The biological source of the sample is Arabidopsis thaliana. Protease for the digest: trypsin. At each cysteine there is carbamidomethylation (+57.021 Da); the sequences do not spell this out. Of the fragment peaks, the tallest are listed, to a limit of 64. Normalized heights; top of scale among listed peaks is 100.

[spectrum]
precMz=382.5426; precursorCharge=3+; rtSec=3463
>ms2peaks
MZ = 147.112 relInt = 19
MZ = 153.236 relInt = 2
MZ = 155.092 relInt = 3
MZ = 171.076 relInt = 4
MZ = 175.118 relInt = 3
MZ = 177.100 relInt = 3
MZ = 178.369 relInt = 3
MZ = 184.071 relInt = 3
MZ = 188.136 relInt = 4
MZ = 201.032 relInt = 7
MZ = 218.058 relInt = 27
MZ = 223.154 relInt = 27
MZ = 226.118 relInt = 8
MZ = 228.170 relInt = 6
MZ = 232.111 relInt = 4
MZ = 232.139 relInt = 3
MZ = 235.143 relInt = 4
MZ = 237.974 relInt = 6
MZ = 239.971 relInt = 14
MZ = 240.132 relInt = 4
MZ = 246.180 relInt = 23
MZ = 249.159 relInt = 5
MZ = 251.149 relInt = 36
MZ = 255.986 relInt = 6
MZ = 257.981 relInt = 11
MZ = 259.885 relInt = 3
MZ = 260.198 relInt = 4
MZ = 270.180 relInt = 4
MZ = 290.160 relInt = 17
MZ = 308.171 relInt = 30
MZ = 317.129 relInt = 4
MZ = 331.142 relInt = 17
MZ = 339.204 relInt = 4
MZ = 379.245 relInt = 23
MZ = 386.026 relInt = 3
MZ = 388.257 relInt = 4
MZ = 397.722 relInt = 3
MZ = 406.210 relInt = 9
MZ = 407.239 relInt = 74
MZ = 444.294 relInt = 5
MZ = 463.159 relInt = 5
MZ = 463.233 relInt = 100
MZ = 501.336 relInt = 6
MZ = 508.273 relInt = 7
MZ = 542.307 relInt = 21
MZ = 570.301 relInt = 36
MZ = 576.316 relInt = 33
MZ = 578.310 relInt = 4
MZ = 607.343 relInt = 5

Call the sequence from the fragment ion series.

Precursor (3+) at m/z 382.5426: neutral mass 1144.606 Da.

We read the y series from the C-terminus, starting from water plus a proton (19.018):
y1 147.112: +128.094 = K
y2 246.180: +99.068 = V
y3 406.210: +160.030 = C(+57.02)
y4 463.233: +57.023 = G
y5 576.316: +113.083 = L/I
The gap from the last y ion to the whole peptide (MH+) is 569.30, which corresponds to a gap (residues unknown)

b series, N-terminal end first, starting from the mass of a proton (1.007):
b2 251.149: +250.142 = a gap that could be H + L/I
b3 308.171: +57.022 = G
b4 407.239: +99.068 = V
b5 570.301: +163.062 = Y

So far the sequence reads [250.142 Da]GVYLGCVK, with masses in place of the unread parts. I and L are not distinguished.

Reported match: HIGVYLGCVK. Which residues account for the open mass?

HI accounts for the 250.142 gap (calc. 250.143).
Total: 1144.606 Da calculated, 1144.606 Da from the precursor.

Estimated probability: 99%
Annotation: y1 at 147.11, int GC at 218.06, a2 at 223.15, y2-H2O at 228.17, y2 at 246.18, b2 at 251.15, int IGV at 270.18, b3-H2O at 290.16, b3 at 308.17, int GCV at 317.13, int LGC at 331.14, a4 at 379.25, y3 at 406.21, b4 at 407.24, y4 at 463.23, a5 at 542.31, b5 at 570.30, y5 at 576.32